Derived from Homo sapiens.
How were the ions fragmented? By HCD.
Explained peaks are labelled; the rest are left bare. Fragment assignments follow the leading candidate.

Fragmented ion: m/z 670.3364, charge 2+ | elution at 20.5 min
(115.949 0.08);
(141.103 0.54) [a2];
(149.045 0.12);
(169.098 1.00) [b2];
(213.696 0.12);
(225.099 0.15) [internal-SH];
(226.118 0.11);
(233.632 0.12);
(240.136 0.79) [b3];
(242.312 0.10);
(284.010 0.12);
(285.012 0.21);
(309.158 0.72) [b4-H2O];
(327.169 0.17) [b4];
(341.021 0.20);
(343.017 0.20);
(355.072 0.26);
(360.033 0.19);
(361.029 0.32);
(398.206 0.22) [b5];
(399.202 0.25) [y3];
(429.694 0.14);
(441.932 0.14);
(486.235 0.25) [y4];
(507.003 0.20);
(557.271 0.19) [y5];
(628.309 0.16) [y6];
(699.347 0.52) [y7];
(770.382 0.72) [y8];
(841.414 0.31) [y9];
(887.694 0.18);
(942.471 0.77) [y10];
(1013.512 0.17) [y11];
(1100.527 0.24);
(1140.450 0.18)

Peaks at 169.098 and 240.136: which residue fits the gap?
The gap equals 71.038 and corresponds to alanine (A), which has a residue mass of 71.037.

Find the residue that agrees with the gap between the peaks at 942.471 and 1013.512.
Between the peaks lies a gap of 71.041, matching alanine (A), for which the residue mass is 71.037.

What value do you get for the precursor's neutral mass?
1338.658 Da [(m/z − 1.00728) × 2].

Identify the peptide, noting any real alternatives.
PAASATAAAAASHDK, probability 99%

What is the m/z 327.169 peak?
What appears at m/z 327.169 is b4, namely the first 4 residues (PAAS), charge 1+.